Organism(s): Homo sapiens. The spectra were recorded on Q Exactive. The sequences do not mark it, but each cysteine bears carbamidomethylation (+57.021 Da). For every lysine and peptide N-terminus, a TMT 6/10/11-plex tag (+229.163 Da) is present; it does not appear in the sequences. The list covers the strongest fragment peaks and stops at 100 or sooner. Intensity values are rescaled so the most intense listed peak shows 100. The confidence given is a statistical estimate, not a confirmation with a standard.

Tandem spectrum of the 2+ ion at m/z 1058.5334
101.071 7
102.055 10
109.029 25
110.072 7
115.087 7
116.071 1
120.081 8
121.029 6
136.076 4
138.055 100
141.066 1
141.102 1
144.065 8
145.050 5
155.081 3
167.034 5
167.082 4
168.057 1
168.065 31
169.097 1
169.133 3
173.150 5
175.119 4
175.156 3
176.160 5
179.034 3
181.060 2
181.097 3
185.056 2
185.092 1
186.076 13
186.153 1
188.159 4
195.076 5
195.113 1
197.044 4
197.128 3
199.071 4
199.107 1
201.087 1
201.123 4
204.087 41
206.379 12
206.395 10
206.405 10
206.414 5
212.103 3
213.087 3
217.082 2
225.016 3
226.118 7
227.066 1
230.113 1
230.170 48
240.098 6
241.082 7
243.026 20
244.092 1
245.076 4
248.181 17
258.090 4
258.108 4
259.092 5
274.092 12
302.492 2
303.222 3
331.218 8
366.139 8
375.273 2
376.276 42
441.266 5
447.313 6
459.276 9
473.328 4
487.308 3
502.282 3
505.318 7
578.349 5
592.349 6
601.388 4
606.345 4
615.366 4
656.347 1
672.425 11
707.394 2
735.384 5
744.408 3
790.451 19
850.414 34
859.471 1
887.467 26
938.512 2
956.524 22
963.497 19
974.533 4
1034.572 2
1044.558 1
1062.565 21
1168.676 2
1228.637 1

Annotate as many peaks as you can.
y1 (376.276), y2 (505.318), y3 (592.349), y5 (790.451), b1 (331.218), b2 (459.276), b3 (606.345), b4 (735.384), b5 (850.414), b6 (963.497), b7 (1062.565), y2-H2O (487.308), y6-H3PO4 (859.471), y7-H3PO4 (956.524), y9-H3PO4 (1168.676), b2-H2O (441.266), b7-H2O (1044.558), b9-H3PO4 (1228.637), a1 (303.222), a3 (578.349), a4 (707.394), a7 (1034.572), imm. Q (101.071), imm. E (102.055), imm. F (120.081), cleaved tag (230.170)

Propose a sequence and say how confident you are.
TQFEDLVPS[+79.9663]PTSEK (prob. 99%)

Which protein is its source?
Dystrobrevin alpha (DTNA, Q9Y4J8), residues 654 to 667.

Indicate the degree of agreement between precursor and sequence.
The error is -1.0 ppm relative to the theoretical m/z of 1058.5344.